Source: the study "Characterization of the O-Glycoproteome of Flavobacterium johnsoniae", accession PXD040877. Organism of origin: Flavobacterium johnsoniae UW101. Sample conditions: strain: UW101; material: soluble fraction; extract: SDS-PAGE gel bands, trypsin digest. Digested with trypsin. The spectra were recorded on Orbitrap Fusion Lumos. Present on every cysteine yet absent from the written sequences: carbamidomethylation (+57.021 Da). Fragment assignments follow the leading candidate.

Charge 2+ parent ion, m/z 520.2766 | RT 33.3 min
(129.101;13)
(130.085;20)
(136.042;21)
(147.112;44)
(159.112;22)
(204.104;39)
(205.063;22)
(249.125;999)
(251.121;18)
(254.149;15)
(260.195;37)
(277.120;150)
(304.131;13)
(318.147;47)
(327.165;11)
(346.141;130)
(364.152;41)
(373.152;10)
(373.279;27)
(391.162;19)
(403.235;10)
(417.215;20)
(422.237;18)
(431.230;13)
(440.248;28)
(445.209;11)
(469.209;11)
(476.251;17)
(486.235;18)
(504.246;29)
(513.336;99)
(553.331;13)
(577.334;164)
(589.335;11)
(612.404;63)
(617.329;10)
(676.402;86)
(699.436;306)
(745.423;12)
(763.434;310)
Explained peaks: {"y1-H2O": 129.10, "y1-NH3": 130.09, "a1": 136.04, "y1": 147.11, "int(GM(ox))": 205.06, "a2": 249.13, "y2": 260.20, "b2": 277.12, "int(VGM(ox))": 304.13, "int(GM(ox)L)": 318.15, "b3-H2O": 346.14, "b3": 364.15, "y3": 373.28, "int(SVGM(ox))": 391.16, "int(VGM(ox)L)": 417.22, "int(GM(ox)LI)": 431.23, "b4-H2O": 445.21, "y5-CH4SO": 513.34, "y5": 577.33, "y6-CH4SO": 612.40, "y6": 676.40, "y7-CH4SO": 699.44, "y7-H2O": 745.42, "y7": 763.43}
Peptide matches:
- M(diox)LSVGM(ox)LIK (85%)
- something else (15%)
Mass error: -6.4 ppm; Intensity explained: 91%; Bonds covered: 6 of 8; From protein: Acyl-CoA dehydrogenase domain protein (Fjoh_4756, A5FAM0); Precursor neutral mass: 1038.539 Da; Residues whose order the peaks leave open: M1-L2, G5-M6